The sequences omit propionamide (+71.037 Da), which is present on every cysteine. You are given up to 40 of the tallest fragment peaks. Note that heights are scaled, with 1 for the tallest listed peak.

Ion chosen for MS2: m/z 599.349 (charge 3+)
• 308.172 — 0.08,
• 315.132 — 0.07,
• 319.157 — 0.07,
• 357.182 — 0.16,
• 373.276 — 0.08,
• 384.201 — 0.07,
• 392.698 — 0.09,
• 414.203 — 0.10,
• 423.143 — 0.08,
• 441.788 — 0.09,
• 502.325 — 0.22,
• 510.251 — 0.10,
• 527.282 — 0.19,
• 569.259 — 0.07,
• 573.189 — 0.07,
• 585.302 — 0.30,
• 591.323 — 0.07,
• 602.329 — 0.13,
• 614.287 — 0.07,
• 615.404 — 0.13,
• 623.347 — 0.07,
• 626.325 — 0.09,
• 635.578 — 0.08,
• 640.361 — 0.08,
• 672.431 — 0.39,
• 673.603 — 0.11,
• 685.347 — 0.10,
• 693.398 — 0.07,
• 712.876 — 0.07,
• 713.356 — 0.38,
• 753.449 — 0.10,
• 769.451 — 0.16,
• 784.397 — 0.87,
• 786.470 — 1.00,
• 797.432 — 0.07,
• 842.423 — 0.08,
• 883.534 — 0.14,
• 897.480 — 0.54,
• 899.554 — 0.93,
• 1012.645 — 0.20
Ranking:
1. KQNVDQALLNGLELLK (99%)
Formula: C79H138N22O25 | Intensity explained: 72% | Cleavages seen: 9 of 15 | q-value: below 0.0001 | Organism: Homo sapiens | Residues whose order the peaks leave open: K1-D5, L14-K16
Identified fragments:
- 373.276: y3 +LLK
- 502.325: y4 +E
- 615.404: y5 +L
- 672.431: y6 +G
- 786.470: y7 +N
- 899.554: y8 +L
- 1012.645: y9 +L
- 585.302: b5
- 713.356: b6 +Q
- 357.182: b6^2
- 784.397: b7 +A
- 392.698: b7^2
- 897.480: b8 +L
- 591.323: b11^2 +LNG
- 769.451: y7-17
- 315.132: int(DQA)

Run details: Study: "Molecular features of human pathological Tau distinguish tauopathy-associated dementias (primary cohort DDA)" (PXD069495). Material from Homo sapiens was analysed. Experimental condition: material: cerebral cortex; clinical group: chronic traumatic encephalopathy; extract: sarkosyl-insoluble fraction. Peptides were generated by digestion with trypsin. Instrument: timsTOF Pro.